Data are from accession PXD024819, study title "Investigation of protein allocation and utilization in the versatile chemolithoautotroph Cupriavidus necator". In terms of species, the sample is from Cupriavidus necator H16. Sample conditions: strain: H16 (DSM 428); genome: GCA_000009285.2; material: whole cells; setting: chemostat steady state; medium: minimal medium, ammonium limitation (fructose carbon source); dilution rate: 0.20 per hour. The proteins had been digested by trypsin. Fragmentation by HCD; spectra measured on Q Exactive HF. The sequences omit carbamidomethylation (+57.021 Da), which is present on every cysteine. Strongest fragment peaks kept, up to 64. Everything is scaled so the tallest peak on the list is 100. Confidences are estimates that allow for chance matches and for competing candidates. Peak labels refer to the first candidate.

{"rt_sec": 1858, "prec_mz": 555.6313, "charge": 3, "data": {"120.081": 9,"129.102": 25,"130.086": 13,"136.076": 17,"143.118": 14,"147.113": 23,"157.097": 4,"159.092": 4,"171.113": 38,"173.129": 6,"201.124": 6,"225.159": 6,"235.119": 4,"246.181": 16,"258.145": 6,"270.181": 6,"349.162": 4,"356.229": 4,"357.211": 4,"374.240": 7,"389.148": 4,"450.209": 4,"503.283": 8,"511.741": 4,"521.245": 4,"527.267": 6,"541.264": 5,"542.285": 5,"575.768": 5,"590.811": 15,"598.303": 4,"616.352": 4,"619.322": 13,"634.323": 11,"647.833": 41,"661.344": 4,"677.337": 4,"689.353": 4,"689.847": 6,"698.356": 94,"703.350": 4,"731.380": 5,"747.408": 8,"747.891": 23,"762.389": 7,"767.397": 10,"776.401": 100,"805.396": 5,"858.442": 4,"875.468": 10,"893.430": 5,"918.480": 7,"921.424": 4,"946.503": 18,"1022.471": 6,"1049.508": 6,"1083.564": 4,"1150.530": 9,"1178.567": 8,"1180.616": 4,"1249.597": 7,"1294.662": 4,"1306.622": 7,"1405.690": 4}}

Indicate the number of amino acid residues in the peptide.
The peptide has 16 residues.

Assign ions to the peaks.
y1 = 147.113; y2 = 246.181; y3 = 374.240; y4 = 503.283; y5 = 634.323; y6 = 747.408; y7 = 875.468; y8 = 946.503; y9 = 1083.564; y9^2+ = 542.285; y10 = 1180.616; y10^2+ = 590.811; y11^2+ = 619.322; y12 = 1294.662; y12^2+ = 647.833; y13^2+ = 698.356; y14^2+ = 747.891; y15^2+ = 776.401; b2 = 171.113; b3 = 270.181; b10 = 918.480; y1-18 = 129.102; y1-17 = 130.086; y3-18 = 356.229; y3-17 = 357.211; y7-17 = 858.442; y13-18^2+ = 689.353; y13-17^2+ = 689.847; y15-18^2+ = 767.397; a2 = 143.118; int(GV) = 157.097; int(VT-28) = 173.129; int(VT) = 201.124; int(PH) = 235.119; int(GVT) = 258.145; int(GGPH) = 349.162; int(MEQ) = 389.148

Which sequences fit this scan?
IGVTGGPHAQIMEQVK (prob. 0.99)

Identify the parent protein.
Lipoprotein (H16_A0813, Q0KDG1), residues 32 to 47.

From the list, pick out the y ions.
y1, y2, y3, y4, y5, y6, y7, y8, y9, y10, y11, y12, y13, y14 and y15.

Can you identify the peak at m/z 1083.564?
m/z 1083.564 represents y9, namely the last 9 residues (HAQIMEQVK), charge 1+.

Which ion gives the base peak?
mz=776.401; ion=y15^2+; description=the last 15 residues (GVTGGPHAQIMEQVK), charge 2+